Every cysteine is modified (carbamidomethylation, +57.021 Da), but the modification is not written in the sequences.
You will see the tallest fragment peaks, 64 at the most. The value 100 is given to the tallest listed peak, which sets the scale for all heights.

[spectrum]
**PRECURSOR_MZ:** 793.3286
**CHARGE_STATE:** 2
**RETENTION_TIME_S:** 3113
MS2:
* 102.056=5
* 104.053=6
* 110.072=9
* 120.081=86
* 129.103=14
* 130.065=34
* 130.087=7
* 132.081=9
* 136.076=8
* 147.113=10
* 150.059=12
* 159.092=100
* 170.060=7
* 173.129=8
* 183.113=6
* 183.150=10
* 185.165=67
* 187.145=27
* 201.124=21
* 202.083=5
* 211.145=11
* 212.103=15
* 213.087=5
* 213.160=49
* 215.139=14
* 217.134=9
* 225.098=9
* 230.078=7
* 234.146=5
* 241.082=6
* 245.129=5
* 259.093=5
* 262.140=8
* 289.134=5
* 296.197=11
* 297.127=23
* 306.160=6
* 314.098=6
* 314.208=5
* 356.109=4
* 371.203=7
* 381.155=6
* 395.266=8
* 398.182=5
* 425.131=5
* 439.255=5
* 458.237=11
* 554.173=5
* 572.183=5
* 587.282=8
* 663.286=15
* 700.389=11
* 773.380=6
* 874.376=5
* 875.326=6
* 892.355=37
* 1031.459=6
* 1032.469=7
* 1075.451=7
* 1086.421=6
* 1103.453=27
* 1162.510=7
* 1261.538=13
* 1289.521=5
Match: NDGNYRGDPNWFM - fair
Measured neutral mass: 1584.643 Da
Peaks accounted for: immonium W = 159.092; immonium F = 120.081; b8 = 892.355; b10 = 1103.453; y2 = 297.127; a11 = 1261.538; y1 = 150.059; immonium Y = 136.076; b2 = 230.078; a10 = 1075.451; b10-NH3 = 1086.421; b8-NH3 = 875.326; immonium M = 104.053; PNW internal = 398.182; b11 = 1289.521; a2 = 202.083

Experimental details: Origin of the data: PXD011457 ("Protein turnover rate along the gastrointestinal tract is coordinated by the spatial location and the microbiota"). organism=Mus musculus. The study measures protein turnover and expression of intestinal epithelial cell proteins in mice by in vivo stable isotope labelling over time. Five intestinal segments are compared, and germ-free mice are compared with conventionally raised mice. Sample conditions: treatment: germ-free. For digestion, trypsin was used. Fragmentation was done with HCD.